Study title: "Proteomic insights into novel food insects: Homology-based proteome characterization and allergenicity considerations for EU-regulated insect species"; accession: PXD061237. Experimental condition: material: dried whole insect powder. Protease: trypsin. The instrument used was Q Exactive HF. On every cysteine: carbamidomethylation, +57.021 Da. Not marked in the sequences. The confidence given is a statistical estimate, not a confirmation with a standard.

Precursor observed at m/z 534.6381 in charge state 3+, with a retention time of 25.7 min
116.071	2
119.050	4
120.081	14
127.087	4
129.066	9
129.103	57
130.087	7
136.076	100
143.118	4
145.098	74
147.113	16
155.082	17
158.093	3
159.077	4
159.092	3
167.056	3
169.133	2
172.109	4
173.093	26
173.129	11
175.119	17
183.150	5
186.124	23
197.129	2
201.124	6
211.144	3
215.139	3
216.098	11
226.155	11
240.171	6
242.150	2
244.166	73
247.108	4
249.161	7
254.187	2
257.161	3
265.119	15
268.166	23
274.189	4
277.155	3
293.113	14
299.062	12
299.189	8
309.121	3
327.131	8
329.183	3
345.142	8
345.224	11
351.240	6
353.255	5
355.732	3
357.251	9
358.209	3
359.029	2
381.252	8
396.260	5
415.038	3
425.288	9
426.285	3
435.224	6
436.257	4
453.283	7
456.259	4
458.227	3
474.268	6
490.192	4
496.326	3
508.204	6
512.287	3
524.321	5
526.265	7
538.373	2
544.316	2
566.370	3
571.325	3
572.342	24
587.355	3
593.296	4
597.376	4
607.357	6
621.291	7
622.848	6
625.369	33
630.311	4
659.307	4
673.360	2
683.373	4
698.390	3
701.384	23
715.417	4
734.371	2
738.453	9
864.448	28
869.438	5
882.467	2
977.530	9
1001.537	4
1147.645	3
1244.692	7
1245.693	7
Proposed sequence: TAGKPGIIYESQLPK
Assignment confidence: very strong, 99%
Monoisotopic mass: 1600.8825 Da; Intensity explained: 73%; Bond coverage: 11 of 14; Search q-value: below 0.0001
Labelled peaks: int. AG = 129.07 | y1-H2O = 129.10 | y1-NH3 = 130.09 | immonium Y = 136.08 | a2 = 145.10 | y1 = 147.11 | b2-H2O = 155.08 | b2 = 173.09 | int. LP-CO = 183.15 | int. GK = 186.12 | int. LP = 211.14 | int. SQ = 216.10 | y2-H2O = 226.16 | int. QL = 242.15 | y2 = 244.17 | int. IY-CO = 249.16 | int. AGK = 257.16 | int. YE-CO = 265.12 | int. PGI = 268.17 | int. IY = 277.16 | int. YE = 293.11 | int. ESQ-H2O = 327.13 | int. SQL = 329.18 | int. ESQ = 345.14 | y3 = 357.25 | b4 = 358.21 | int. PGII = 381.25 | int. KPGI = 396.26 | int. ESQL = 458.23 | int. YESQ = 508.20 | b6 = 512.29 | int. PGIIY = 544.32 | y5 = 572.34 | a7 = 597.38 | b7-H2O = 607.36 | y11(2+) = 622.85 | b7 = 625.37 | int. PGIIYE = 673.36 | y6-H2O = 683.37 | y6 = 701.38 | b8 = 738.45 | y7 = 864.45 | y8 = 977.53 | y10 = 1147.65 | y11 = 1244.69 | y11 isotope = 1245.69